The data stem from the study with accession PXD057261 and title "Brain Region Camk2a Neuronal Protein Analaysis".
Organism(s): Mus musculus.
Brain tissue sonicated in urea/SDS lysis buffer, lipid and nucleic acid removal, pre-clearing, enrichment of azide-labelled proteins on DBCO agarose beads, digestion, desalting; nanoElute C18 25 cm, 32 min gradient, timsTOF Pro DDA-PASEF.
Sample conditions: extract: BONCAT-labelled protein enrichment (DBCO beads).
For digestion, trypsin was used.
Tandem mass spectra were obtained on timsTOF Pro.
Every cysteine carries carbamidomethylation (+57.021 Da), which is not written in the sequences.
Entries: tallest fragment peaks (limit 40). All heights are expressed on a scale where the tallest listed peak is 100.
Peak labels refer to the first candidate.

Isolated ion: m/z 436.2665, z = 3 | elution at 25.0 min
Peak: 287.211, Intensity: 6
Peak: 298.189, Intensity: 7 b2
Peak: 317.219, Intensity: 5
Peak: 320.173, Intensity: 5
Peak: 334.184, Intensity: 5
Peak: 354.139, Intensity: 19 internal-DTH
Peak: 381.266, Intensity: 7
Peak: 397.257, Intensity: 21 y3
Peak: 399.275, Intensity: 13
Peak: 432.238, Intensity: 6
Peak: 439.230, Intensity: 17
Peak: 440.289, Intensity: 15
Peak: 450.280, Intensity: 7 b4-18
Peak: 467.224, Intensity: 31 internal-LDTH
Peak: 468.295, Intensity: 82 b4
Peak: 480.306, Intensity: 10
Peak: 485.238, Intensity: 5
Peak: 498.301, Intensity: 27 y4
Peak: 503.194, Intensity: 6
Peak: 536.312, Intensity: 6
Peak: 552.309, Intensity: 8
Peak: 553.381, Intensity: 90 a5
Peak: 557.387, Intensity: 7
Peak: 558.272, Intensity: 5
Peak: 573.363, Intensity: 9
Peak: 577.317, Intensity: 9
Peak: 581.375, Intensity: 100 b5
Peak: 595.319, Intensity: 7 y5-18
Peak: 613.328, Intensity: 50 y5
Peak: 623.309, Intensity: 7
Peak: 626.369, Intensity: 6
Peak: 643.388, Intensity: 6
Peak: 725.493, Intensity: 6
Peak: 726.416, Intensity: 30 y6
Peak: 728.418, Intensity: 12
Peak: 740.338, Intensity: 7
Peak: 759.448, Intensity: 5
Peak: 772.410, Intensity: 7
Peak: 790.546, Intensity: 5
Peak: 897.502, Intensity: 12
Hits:
#1 (fo)-RILGLLDTHLK | 0.85
#2 something else | 0.15
Modified residues: formylation on the N-terminus
Formula: C59H103N17O16
Explained intensity: 68%
Cleavages seen: 6 of 10
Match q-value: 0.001
From protein: Elongation factor 1-gamma (Eef1g, Q9D8N0)
Organism: Mus musculus
Neutral mass: 1305.778 Da
Residues whose order the peaks leave open: R1-I2, L3-G4, H9-K11